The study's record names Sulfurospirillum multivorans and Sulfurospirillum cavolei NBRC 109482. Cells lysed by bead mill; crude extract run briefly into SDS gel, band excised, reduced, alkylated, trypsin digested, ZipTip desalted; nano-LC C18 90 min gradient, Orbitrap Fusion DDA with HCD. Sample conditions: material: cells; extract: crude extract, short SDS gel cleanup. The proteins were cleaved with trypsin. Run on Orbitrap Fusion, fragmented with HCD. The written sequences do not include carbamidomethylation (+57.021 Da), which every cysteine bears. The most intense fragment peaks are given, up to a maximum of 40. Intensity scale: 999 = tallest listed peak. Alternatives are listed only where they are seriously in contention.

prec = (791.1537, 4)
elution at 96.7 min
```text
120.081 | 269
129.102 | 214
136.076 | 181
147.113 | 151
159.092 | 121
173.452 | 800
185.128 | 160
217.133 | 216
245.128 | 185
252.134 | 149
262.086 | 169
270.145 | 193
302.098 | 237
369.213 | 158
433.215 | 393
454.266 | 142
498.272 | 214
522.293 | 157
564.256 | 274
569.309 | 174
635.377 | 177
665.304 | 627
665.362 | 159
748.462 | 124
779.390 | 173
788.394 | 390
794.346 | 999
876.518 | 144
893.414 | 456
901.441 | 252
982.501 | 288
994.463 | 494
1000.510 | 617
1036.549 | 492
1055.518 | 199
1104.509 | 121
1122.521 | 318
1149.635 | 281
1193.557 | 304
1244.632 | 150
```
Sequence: LATTWAEQVPFLGTAPATLAQTVETMSNGR
Certainty: 0.90
Next best: none in contention
Modified residues: none; Theoretical neutral mass: 3160.5863 Da; Precursor error: -0.2 ppm; Share of listed intensity explained: 66%; Cleavages seen: 13 of 29; Protein's organism: Sulfurospirillum multivorans; Residues the ladder does not order: L1-A2, T3-Q8, P10-F11, L12-A15, P16-L19, S27-R30
Matched peaks: 120.081 imm F, 159.092 imm W, 185.128 b2, 217.133 PF-CO internal, 245.128 PF internal, 252.134 TAP-H2O internal, 270.145 TAP internal, 369.213 b4-H2O, 433.215 y4, 454.266 PATLA internal, 564.256 y5, 665.304 y6, 779.390 y15-H2O++, 788.394 y15++, 794.346 y7, 893.414 y8, 901.441 b8, 982.501 b9-H2O, 994.463 y9, 1000.510 b9, 1104.509 y10-H2O, 1122.521 y10, 1193.557 y11, 1244.632 b11